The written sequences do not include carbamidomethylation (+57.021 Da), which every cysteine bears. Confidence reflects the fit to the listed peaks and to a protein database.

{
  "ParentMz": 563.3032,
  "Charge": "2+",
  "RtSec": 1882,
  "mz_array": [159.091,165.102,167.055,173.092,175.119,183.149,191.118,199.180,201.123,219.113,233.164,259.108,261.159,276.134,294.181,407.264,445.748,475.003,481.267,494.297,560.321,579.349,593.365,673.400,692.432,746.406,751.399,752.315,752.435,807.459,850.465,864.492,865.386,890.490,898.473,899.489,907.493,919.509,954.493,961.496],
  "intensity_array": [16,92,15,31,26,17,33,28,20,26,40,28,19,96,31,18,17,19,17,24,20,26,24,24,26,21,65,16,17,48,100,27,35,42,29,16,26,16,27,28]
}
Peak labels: b2-NH3 259.108, b2 276.134, y2 294.181, y3 407.264, y5 579.349, y7 751.399, y8 850.465
Ranked matches:
1. FQVGDTALFK (prob. 99%)
Share of listed intensity explained: 29%
Cleavages seen: 5 of 9
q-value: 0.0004

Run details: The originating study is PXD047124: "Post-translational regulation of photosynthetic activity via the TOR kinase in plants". The specimen is from Nicotiana benthamiana. Recorded for this sample: material: leaf; treatment: biotin labelling; time: 2 h; extract: streptavidin enrichment of biotinylated proteins. Proteolysis: trypsin. Which instrument and fragmentation? Q Exactive and HCD.